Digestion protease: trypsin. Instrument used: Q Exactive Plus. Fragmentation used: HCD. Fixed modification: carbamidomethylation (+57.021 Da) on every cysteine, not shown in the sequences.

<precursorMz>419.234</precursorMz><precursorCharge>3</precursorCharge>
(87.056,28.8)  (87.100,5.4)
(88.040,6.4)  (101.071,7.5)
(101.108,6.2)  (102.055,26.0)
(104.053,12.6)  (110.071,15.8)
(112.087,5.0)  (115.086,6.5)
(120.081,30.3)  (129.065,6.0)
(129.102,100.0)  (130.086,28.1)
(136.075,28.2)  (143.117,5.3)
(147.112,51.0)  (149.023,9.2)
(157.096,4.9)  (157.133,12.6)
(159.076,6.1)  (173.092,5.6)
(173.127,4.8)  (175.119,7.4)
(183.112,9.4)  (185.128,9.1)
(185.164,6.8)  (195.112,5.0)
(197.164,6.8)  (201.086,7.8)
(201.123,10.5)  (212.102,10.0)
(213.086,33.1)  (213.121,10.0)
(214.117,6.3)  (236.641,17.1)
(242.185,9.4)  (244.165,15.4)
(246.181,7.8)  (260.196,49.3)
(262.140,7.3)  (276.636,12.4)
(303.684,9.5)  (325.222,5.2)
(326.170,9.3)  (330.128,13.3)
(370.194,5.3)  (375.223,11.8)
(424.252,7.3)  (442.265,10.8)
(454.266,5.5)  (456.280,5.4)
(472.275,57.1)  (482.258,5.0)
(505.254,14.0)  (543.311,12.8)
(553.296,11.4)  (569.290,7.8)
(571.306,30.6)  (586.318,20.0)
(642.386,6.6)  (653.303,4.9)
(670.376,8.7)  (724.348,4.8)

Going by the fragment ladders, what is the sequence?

The precursor, m/z 419.234 with charge state 3+, has neutral mass 1254.680 Da.

The y series goes from the C-terminus, and its starting value is water plus a proton (19.018):
y1 147.112: +128.094 = K
y2 260.196: +113.084 = L/I
y3 375.223: +115.027 = D
y4 472.275: +97.052 = P
y5 586.318: +114.043 = N
From the last y ion up to MH+: 669.37 = an unread stretch

Beginning at a proton (1.007), read the b ions from the N-terminus:
b2 242.185: +241.178 = a gap that could be K + L/I
b4 442.265: +200.080 = a gap that could be A + E
b5 571.306: +129.041 = E
b6 670.376: +99.070 = V

Result: (241.178 Da)(200.080 Da)EVNPDLK, incomplete where a mass is shown. L = Leu or Ile.

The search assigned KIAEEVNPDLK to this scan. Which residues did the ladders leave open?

- KI: calculated 241.179, observed 241.178
- AE: calculated 200.080, observed 200.080
Whole peptide: calculated 1254.682 Da, measured 1254.680.

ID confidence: 99%
Fragment ions:
87.056,imm(N)
88.040,imm(D)
101.108,a1
102.055,imm(E)
129.102,y1-18
130.086,y1-17
147.112,y1
213.121,b4-17^2
236.641,y4^2
242.185,b2
260.196,y2
326.170,int(PDL)
330.128,int(AEE)
375.223,y3
424.252,b4-18
442.265,b4
454.266,y4-18
472.275,y4
543.311,a5
553.296,b5-18
569.290,y5-17
571.306,b5
586.318,y5
670.376,b6